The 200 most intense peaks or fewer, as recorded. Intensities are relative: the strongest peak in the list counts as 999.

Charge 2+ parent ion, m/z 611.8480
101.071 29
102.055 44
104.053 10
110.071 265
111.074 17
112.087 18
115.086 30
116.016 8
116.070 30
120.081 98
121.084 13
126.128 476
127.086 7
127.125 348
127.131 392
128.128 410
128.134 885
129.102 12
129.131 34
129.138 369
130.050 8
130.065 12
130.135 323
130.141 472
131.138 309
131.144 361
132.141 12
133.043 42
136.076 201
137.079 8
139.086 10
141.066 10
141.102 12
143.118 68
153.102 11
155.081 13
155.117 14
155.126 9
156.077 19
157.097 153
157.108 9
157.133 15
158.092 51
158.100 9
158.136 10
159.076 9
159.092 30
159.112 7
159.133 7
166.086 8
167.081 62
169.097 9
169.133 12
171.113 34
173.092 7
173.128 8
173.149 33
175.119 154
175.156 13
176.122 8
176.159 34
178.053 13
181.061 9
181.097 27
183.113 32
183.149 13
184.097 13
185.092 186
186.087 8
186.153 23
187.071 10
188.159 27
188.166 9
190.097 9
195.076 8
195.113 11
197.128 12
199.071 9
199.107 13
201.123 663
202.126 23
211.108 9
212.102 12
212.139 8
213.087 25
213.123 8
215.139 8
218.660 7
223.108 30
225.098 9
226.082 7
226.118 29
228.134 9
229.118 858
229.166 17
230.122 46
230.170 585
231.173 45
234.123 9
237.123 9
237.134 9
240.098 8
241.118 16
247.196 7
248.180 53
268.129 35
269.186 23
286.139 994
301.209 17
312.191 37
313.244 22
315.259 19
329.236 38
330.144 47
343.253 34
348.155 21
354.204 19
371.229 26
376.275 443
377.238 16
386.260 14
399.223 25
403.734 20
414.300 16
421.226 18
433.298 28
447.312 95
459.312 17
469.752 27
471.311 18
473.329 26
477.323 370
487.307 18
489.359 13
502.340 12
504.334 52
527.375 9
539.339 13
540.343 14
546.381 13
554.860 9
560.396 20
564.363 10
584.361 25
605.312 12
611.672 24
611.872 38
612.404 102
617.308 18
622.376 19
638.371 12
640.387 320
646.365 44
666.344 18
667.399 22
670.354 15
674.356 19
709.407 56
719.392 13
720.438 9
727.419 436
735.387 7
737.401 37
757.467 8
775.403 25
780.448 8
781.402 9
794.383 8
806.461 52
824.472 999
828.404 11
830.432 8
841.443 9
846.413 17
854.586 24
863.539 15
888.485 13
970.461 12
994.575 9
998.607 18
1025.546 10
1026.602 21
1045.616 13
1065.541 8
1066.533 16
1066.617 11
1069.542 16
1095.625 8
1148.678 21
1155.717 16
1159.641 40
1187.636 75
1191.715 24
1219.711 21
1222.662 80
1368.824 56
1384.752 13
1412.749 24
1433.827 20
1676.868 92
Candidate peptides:
1. DLGLPSYTK(+229.16) | 0.99
Modifications: a TMT 6/10/11-plex tag on K9
Chemical formula: C53[13C]4H92N11[15N]O17
Theoretical neutral mass: 1221.6808 Da
Error: +0.5 ppm
Matched intensity: 76%
Bonds covered: 7 of 8
Precursor neutral mass: 1221.681 Da
Order not fixed by the main ion series: D1-L2
Annotation:
| m/z | ion |
|---|---|
| 824.472 | y5 |
| 286.139 | b3 |
| 128.134 | reporter ion |
| 229.118 | b2 |
| 201.123 | a2 |
| 230.170 | intact tag |
| 126.128 | reporter ion |
| 130.141 | reporter ion |
| 376.275 | y1 |
| 727.419 | y4 |
| 128.128 | reporter ion |
| 127.131 | reporter ion |
| 477.323 | y2 |
| 129.138 | reporter ion |
| 131.144 | reporter ion |
| 127.125 | reporter ion |
| 130.135 | reporter ion |
| 640.387 | y3 |
| 131.138 | reporter ion |
| 136.076 | immonium Y |
| 185.092 | internal PS |
| 157.097 | internal PS-CO |
| 143.118 | internal LG-CO |
| 167.081 | internal PS-H2O |
| 709.407 | y4-H2O |
| 806.461 | y5-H2O |
| 330.144 | internal PSY-H2O |
| 230.122 | b2+i |
| 231.173 | intact tag+i |
| 268.129 | b3-H2O |
| 129.131 | reporter ion |
| 171.113 | internal LG |
| 371.229 | a4 |
| 399.223 | b4 |
| 202.126 | a2+i |
| 348.155 | internal PSY |
| 403.734 | y5-H2O²⁺ |
| 622.376 | y3-H2O |
| 459.312 | y2-H2O |
| 132.141 | reporter ion+i |
| 211.108 | b2-H2O |
| 994.575 | y7 |
| 137.079 | immonium Y+i |

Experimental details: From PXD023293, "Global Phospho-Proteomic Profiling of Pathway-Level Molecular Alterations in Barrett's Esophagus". This one is from Homo sapiens. Sample conditions: material: esophageal biopsy; multiplexed: Barrett's esophagus, paired adjacent normal and non-Barrett's control biopsies. Digestion: trypsin. The instrument was Q Exactive HF-X. Charge deconvolution was applied to those fragments whose charge was readable.